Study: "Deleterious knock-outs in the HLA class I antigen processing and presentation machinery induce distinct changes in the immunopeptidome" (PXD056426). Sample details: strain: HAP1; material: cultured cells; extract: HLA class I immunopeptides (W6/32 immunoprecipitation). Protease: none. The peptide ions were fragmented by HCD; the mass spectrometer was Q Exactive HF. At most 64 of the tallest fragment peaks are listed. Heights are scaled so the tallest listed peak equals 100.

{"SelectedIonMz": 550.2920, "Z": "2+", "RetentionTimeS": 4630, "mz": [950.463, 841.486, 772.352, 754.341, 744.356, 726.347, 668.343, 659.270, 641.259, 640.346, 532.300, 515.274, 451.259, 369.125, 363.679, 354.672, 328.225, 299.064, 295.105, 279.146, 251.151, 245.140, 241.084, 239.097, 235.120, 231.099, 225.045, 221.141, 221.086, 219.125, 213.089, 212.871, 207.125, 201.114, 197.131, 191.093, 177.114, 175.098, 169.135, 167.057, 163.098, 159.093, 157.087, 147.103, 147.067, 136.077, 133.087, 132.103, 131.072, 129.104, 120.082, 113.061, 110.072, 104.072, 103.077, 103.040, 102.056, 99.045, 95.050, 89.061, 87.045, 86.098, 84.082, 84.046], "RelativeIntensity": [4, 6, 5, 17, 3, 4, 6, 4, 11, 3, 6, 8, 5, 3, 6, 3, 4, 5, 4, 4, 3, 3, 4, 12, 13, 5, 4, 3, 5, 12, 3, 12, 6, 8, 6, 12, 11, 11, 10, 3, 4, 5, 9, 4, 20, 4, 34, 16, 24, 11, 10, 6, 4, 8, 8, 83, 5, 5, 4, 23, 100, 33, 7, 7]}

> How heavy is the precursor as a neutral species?
Take the m/z, subtract 1.00728, multiply what remains by 2, and you get 1098.569 Da.

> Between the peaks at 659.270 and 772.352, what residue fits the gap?
The step is 113.082; leucine or isoleucine (L/I) has residue mass 113.084 and matches it.

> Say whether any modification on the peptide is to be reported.
No modification to report.

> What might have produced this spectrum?
EEDERIPVL
P(correct): 0.99

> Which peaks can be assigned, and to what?
y1 132.103
y3 328.225
y7 841.486
b5 659.270
b6 772.352
b2-H2O 241.084
b5-H2O 641.259
b6-H2O 754.341
b8-H2O 950.463
a1 102.056
a2 231.099
a6 744.356
Imm-E-H2O 84.046
Imm-L/I 86.098

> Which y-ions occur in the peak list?
y1, y3 and y7.